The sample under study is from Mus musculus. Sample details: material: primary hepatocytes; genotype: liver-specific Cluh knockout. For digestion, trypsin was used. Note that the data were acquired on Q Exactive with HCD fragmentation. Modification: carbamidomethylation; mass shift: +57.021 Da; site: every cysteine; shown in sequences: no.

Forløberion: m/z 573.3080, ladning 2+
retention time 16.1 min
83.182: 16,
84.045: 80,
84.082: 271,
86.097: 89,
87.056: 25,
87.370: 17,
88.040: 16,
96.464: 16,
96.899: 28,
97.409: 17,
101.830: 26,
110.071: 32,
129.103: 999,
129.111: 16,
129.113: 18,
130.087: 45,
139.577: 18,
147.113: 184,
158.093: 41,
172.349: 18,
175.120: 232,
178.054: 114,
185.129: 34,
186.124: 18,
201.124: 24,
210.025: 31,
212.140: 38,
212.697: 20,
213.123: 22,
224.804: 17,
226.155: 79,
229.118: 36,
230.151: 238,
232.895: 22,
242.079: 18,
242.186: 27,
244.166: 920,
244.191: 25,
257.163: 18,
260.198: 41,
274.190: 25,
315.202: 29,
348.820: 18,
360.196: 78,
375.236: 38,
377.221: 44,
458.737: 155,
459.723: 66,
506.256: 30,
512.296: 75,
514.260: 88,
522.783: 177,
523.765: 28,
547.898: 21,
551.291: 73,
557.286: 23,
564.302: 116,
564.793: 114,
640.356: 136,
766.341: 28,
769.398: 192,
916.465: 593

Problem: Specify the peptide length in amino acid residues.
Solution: Its length is 9 residues.

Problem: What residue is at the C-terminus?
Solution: It is arginine (R).

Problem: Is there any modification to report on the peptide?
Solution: No, there is none to report.

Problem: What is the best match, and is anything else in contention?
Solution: TKFEQHTVR 99%

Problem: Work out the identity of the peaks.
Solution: Imm-E-H2O at 84.045 | Imm-K-NH3 at 84.082 | Imm-H at 110.071 | Imm-R at 129.113 | y1-NH3 at 158.093 | y1 at 175.120 | int TV at 201.124 | b2-H2O at 212.140 | b2-NH3 at 213.123 | b2 at 230.151 | y2-NH3 at 257.163 | y2 at 274.190 | b3-NH3 at 360.196 | y3 at 375.236 | b3 at 377.221 | y7^2 at 458.737 | y4 at 512.296 | y8^2 at 522.783 | p-H2O^2 at 564.302 | p-NH3^2 at 564.793 | y5 at 640.356 | y6 at 769.398 | y7 at 916.465

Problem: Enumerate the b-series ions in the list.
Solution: b2 and b3.

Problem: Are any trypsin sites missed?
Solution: The enzyme failed to cut after K2, giving a count of 1.